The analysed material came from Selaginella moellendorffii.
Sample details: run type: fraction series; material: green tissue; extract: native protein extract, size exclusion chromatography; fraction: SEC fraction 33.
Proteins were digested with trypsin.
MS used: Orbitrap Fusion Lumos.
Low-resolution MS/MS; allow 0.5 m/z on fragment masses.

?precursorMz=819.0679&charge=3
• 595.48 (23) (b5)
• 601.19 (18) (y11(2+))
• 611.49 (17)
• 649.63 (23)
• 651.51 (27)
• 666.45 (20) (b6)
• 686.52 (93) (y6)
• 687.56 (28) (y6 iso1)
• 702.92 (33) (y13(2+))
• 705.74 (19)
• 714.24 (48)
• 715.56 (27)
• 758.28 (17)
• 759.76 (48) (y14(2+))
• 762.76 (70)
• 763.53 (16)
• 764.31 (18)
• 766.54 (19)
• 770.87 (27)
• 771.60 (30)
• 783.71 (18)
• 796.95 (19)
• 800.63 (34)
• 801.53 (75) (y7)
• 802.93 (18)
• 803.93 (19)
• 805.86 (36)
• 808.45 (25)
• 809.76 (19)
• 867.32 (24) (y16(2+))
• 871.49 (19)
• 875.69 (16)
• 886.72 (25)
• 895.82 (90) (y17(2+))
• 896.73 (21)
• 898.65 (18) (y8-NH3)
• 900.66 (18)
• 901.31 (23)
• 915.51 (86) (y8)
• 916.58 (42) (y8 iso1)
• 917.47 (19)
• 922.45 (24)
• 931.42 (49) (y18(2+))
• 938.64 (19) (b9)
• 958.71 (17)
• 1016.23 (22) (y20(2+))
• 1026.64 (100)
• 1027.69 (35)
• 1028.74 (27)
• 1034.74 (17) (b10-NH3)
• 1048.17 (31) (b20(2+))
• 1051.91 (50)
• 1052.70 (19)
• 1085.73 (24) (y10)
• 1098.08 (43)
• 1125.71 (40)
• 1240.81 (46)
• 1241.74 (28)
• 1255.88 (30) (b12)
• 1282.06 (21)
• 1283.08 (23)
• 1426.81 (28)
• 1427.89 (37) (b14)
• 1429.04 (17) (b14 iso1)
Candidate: FNYGLAGSQLGFDGINDPDIVSR, 0.99
Modifications: none | Molecular formula: C109H163N29O36 | Error: +0.1 ppm | Share of listed intensity explained: 42% | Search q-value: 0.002